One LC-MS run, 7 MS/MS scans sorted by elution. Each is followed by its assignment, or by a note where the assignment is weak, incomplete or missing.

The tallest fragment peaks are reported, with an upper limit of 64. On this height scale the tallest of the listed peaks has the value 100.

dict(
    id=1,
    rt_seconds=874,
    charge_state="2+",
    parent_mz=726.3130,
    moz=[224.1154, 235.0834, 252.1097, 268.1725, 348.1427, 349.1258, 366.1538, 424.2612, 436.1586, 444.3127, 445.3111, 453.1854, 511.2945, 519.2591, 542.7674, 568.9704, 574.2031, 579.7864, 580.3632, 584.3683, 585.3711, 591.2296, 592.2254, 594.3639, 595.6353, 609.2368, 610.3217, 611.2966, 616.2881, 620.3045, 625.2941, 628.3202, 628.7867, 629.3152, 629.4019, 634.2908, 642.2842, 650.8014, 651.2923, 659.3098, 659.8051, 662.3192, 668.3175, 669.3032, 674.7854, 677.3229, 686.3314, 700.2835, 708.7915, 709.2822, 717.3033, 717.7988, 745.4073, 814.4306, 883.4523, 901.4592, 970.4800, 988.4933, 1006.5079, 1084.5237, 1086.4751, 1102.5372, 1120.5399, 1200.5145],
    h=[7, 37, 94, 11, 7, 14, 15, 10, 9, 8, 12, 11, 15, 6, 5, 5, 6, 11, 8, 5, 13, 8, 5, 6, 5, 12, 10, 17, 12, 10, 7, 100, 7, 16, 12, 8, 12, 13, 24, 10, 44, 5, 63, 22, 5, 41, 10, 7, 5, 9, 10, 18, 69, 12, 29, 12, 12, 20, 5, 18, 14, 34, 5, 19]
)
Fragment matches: 224.12 (a2), 235.08 (b2-NH3), 252.11 (b2), 268.17 (y2), 348.14 (b3-H2O), 349.13 (b3-NH3), 366.15 (b3), 424.26 (y4), 436.16 (b4-NH3), 453.19 (b4), 511.29 (y5), 609.24 (b6-H3PO4), 620.30 (y12-H3PO4(2+)), 677.32 (parent-H3PO4(2+)), 717.30 (parent-H2O(2+)), 717.80 (parent-NH3(2+)), 745.41 (y7), 814.43 (y8-H3PO4), 901.46 (y9-H3PO4), 988.49 (y10-H3PO4), 1086.48 (y10), 1102.54 (y11-H3PO4), 1200.51 (y11)
Proposed peptide: NHNSSS(ph)PHSGVSR(+6)
Estimated probability: 98%
Formula: C47[13C]6H85N22O24P | Measured neutral mass: 1450.611 Da

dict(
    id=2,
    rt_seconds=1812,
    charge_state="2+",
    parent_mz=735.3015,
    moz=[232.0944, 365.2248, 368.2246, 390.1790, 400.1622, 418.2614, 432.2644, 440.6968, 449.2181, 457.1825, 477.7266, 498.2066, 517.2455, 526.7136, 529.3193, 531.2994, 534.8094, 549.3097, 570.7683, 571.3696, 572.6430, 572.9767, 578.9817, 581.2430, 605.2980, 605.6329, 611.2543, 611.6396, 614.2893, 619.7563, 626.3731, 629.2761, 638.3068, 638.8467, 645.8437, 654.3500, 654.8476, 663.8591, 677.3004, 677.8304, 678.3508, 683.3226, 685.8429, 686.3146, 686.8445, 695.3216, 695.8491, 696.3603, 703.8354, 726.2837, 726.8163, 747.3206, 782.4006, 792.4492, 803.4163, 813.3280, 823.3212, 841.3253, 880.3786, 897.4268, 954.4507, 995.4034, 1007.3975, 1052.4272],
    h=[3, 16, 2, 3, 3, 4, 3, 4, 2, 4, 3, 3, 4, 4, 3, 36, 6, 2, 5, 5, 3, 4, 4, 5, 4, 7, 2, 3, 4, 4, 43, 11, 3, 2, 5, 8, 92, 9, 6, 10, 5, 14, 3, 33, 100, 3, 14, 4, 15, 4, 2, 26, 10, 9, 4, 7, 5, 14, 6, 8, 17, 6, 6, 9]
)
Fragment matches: -
Proposed peptide: no confident match
Measured neutral mass: 1468.588 Da

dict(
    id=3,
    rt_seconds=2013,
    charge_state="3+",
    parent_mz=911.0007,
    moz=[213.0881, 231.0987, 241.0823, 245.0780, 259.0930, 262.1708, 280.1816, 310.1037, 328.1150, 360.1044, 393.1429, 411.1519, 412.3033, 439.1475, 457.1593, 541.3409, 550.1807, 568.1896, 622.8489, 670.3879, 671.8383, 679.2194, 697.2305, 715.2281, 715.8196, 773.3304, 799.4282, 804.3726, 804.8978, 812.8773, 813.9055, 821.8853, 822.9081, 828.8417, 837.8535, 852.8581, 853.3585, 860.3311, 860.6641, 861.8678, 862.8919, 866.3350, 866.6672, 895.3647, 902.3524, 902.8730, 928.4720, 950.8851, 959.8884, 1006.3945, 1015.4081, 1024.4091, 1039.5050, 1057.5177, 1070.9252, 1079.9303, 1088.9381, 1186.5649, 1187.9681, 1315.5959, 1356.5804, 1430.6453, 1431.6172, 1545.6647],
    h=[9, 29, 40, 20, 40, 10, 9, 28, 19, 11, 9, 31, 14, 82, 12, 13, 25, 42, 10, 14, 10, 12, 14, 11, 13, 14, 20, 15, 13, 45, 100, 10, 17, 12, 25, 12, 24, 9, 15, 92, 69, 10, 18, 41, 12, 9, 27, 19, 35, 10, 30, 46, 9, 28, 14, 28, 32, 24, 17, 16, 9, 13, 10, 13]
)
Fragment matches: 231.10 (a2), 241.08 (b2-H2O), 245.08 (int. ED), 259.09 (b2), 262.17 (y2-H2O), 280.18 (y2), 328.12 (b3-H3PO4), 360.10 (int. DED), 412.30 (y3), 457.16 (b4-H3PO4), 541.34 (y4), 670.39 (y5), 715.82 (y11(2+)), 773.33 (y12(2+)), 799.43 (y6), 828.84 (y13-H2O(2+)), 837.85 (y13(2+)), 895.36 (y14(2+)), 928.47 (y7), 950.89 (y15-H2O(2+)), 959.89 (y15(2+)), 1015.41 (y16-H2O(2+)), 1024.41 (y16(2+)), 1039.51 (y8-H2O), 1057.52 (y8), 1079.93 (y17-H2O(2+)), 1088.94 (y17(2+)), 1186.56 (y9), 1187.97 (y19-H3PO4(2+)), 1315.60 (y10), 1430.65 (y11), 1545.66 (y12)
Proposed peptide: EES(ph)EEEEDEDDEEEEEEEK(+4)EK(+4)
Estimated probability: 99%
Formula: C102H144[2H]8N23O62P | Measured neutral mass: 2729.980 Da

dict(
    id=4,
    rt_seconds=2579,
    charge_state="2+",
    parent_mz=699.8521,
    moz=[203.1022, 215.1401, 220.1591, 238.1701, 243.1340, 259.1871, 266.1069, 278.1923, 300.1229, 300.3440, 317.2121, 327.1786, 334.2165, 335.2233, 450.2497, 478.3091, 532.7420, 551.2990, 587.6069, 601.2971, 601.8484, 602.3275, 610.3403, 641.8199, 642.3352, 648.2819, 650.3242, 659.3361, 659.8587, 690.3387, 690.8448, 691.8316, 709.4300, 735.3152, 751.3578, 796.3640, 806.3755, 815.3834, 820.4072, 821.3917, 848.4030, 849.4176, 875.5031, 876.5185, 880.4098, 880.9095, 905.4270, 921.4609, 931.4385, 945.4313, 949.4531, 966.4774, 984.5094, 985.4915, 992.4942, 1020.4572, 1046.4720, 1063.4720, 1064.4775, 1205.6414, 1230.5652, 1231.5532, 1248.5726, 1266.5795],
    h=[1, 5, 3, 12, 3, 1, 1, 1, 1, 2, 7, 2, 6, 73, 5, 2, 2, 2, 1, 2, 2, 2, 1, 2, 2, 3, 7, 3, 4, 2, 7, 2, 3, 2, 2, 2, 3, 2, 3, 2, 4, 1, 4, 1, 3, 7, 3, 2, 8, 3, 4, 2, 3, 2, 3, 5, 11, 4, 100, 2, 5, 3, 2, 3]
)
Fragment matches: 215.14 (int. LT), 220.16 (y2-H2O), 238.17 (y2), 259.19 (b2-NH3), 317.21 (y3-H2O), 335.22 (y3), 450.25 (y4), 532.74 (b8(2+)), 551.30 (y5), 648.28 (b4), 690.84 (parent-H2O(2+)), 735.32 (b5), 820.41 (a6), 848.40 (b6), 921.46 (a7), 931.44 (b7-H2O), 949.45 (b7), 1046.47 (b8-H2O), 1064.48 (b8), 1248.57 (b10)
Proposed peptide: IR(+6)Y(ph)ESLTDPSK(+4)
Estimated probability: 99%
Formula: C51[13C]6H90[2H]4N15O23P | Measured neutral mass: 1397.690 Da

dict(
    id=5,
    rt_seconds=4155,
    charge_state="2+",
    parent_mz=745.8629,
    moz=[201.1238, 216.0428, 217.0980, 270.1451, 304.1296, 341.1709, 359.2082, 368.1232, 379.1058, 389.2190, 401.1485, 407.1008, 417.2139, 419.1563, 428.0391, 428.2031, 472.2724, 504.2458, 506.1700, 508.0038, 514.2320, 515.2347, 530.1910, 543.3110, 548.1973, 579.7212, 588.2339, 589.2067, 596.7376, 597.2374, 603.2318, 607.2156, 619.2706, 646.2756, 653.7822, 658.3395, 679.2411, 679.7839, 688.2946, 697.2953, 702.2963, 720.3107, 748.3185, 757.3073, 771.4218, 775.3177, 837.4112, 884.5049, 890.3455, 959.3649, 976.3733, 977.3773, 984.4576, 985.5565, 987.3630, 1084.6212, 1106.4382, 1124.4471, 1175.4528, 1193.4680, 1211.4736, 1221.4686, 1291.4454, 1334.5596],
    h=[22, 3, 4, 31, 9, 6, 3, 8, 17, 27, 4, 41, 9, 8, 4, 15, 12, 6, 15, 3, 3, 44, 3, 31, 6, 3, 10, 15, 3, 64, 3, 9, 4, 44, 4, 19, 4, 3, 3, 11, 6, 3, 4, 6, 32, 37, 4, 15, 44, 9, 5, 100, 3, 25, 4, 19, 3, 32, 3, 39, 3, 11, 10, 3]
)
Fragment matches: 216.04 (Y(ph) immonium), 379.11 (a2), 407.10 (b2), 472.27 (y4), 506.17 (b3), 543.31 (y5), 589.21 (b4-H2O), 607.22 (b4), 658.34 (y6), 702.30 (b5-H2O), 771.42 (y7), 884.50 (y8), 985.56 (y9), 1084.62 (y10)
Proposed peptide: YY(ph)VTIIDAPGHR(+6)
Estimated probability: 95%
Formula: C59[13C]6H98N17O21P | Measured neutral mass: 1489.711 Da

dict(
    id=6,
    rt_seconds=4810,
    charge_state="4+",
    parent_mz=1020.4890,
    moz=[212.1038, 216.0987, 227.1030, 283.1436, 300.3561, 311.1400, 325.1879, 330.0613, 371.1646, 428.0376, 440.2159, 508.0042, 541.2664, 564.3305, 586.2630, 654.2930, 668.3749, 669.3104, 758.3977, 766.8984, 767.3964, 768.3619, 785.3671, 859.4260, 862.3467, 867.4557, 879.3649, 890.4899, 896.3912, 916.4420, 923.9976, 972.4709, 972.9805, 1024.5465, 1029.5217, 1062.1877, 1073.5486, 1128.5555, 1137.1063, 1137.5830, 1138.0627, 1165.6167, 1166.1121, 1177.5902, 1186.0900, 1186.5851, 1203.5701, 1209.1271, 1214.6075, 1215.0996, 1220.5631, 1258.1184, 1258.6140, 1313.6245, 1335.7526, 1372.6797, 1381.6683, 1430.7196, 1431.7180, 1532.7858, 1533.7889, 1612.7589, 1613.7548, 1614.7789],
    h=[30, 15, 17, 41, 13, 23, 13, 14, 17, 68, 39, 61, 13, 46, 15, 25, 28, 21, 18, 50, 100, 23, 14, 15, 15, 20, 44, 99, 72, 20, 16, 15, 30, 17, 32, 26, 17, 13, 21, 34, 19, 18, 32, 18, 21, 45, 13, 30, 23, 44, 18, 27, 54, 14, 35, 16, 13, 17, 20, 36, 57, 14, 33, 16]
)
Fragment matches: 212.10 (int. PN), 216.10 (int. SQ), 227.10 (int. PE), 283.14 (a2), 311.14 (b2), 325.19 (int. PNL), 440.22 (int. PNLD), 541.27 (int. PNLDT), 564.33 (y5), 654.29 (b5), 668.37 (y12(2+)), 859.43 (y15(2+)), 867.46 (y16-H3PO4(2+)), 879.36 (b7-NH3), 890.49 (y8), 896.39 (b7), 916.44 (y16(2+)), 924.00 (y17-H3PO4(2+)), 972.98 (y17(2+)), 1029.52 (y18(2+)), 1128.56 (y20-H2O(2+)), 1137.11 (y21-H3PO4(2+)), 1165.62 (y22-H3PO4(2+)), 1166.11 (y22-H3PO4(2+) iso1), 1177.59 (y21-NH3(2+)), 1186.09 (y21(2+)), 1186.59 (y21(2+) iso1), 1209.13 (y23-H3PO4(2+)), 1214.61 (y22(2+)), 1215.10 (y22(2+) iso1), 1220.56 (b10), 1258.12 (y23(2+)), 1258.61 (y23(2+) iso1), 1313.62 (y24-NH3(2+)), 1335.75 (y12), 1372.68 (y25(2+)), 1613.75 (y14-NH3)
Proposed peptide: FYSQQNQPNLDTQSGPESLLNSQS(ph)PESK(+4)PQTPSQTK(+4)
Estimated probability: 60%
Also possible: FYSQQNQPNLDTQSGPESLLNS(ph)QSPESK(+4)PQTPSQTK(+4) [25%]
The peaks do not settle the modification site.
Measured neutral mass: 4077.927 Da

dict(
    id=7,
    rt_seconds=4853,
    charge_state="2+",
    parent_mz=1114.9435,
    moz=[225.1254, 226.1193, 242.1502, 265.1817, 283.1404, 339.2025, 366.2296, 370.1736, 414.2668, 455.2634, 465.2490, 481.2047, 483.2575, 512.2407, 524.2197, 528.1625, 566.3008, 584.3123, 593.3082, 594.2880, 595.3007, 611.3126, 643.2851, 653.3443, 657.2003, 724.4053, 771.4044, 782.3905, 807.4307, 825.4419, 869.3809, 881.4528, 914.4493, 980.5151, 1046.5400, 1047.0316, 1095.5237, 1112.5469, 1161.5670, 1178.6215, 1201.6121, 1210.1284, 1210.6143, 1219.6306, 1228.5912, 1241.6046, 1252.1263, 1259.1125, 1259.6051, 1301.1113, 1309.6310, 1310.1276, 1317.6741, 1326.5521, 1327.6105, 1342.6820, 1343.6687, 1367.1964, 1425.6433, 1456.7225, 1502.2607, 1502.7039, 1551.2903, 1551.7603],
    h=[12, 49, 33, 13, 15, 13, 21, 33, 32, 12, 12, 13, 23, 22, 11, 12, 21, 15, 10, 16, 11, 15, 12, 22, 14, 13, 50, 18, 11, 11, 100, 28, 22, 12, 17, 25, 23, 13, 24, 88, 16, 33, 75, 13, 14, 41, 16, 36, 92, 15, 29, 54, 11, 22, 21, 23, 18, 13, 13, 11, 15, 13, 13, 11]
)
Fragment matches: 414.27 (y4-H3PO4), 512.24 (y4), 528.16 (b5-H2O), 643.29 (y5), 657.20 (b6-H2O), 771.40 (y7-H3PO4), 869.38 (y7), 1228.59 (y11-H3PO4), 1326.55 (y11), 1425.64 (y12)
Proposed peptide: EADDDEEVDDNIPEMPS(ph)PK(+4)
Estimated probability: 90%
Formula: C87H130[2H]4N21O43PS | Measured neutral mass: 2227.872 Da

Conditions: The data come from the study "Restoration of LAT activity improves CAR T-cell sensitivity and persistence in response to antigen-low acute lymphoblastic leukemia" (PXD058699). The sample comes from Homo sapiens. Experimental condition: strain: Jurkat (CD22BBz CAR clone) co-incubated with NALM6; material: cells; time: 15 min co-incubation; extract: phosphopeptides (TiO2 and Fe-NTA enrichment); fraction: high pH fraction 11. The digest was prepared with trypsin. Measured on Q Exactive HF-X (HCD).